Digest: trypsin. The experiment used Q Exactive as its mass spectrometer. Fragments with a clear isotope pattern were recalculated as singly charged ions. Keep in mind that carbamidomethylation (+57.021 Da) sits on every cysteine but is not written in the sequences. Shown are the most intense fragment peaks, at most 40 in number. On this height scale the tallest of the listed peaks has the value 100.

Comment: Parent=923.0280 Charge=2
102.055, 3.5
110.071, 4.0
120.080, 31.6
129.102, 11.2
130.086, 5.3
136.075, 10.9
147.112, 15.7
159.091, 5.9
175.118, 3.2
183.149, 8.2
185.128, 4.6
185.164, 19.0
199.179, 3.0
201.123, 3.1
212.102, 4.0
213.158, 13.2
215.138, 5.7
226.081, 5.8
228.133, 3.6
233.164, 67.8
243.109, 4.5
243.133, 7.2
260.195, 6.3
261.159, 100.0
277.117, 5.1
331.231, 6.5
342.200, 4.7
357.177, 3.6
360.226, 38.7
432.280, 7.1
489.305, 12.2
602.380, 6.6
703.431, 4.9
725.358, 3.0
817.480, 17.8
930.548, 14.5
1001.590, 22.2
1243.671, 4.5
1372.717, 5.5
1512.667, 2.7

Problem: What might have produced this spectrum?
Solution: FIVLENQALNTLGTALK
Assignment confidence: very high

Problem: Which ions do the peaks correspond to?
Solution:
147.112  y(1)
260.195  y(2)
331.231  y(3)
432.280  y(4)
489.305  y(5)
602.380  y(6)
703.431  y(7)
817.480  y(8)
930.548  y(9)
1001.590  y(10)
1372.717  y(13)
261.159  b(2)
360.226  b(3)
1243.671  b(11)
129.102  y(1)-H2O
130.086  y(1)-NH3
233.164  a(2)
185.128  internal AL
185.164  internal IV-CO
213.158  internal IV
215.138  internal TL
228.133  internal LN
243.109  internal NQ
243.133  internal LE
342.200  internal VLE
357.177  internal LEN
102.055  imm(E)
120.080  imm(F)

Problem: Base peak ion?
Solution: The signal at m/z 261.159 corresponds to b(2), namely the first 2 residues (FI), charge 1+.